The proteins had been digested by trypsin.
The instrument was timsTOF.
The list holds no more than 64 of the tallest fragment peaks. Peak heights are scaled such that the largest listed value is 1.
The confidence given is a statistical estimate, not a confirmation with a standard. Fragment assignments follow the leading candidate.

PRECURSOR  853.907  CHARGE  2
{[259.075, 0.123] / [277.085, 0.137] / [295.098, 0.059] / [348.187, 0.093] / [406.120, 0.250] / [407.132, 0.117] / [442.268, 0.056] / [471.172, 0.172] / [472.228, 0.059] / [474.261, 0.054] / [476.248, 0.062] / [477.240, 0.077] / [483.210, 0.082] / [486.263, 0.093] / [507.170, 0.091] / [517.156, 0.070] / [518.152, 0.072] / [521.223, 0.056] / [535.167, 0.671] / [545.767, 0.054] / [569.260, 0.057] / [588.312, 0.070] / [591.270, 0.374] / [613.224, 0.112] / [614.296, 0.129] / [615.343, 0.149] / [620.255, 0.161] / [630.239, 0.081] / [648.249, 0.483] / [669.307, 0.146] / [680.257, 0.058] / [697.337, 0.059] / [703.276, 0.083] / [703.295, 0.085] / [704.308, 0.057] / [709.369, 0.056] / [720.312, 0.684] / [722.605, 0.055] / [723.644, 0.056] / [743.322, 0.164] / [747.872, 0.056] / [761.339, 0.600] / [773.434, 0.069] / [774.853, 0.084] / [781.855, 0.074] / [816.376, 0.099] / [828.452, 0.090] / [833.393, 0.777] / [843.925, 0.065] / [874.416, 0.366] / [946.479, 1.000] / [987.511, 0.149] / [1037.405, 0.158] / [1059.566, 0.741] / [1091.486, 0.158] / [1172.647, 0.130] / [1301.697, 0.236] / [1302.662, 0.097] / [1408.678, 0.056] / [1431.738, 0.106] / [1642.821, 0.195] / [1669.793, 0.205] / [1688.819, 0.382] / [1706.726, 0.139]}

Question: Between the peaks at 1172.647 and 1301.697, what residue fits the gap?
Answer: The two peaks differ by 129.050; this matches glutamate (E), residue mass 129.043.

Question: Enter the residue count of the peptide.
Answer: Residues: 14.

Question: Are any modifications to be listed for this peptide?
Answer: Yes, report oxidation on M1.

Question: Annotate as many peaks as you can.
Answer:
y3 +NSK	348.187
y4 +Q	476.248
y5 +D	591.270
y6 +E	720.312
y7 +L	833.393
y8 +L	946.479
y9 +L	1059.566
y10 +I	1172.647
y11 +E	1301.697
b2 +M(+15.99)E	277.085
b3 +E	406.120
b4 +E	535.167
b5 +I	648.249
b6 +L	761.339
b7 +L	874.416
b8 +L	987.511
y6-NH3	703.295
y7-NH3	816.376
b2-H2O	259.075
b4-CH4SO	471.172
b4-H2O	517.156
b5-H2O	630.239
b6-CH4SO	697.337
b6-H2O	743.322
a4	507.170
a5	620.255

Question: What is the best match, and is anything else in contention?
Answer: M(+15.99)EEEILLLEDQNSK (very strong)

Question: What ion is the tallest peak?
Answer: m/z 946.479, ion y8, the last 8 residues (LLEDQNSK), charge 1+.

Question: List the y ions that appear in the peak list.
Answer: y3, y4, y5, y6, y7, y8, y9, y10 and y11.

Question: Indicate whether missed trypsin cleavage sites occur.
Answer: Zero.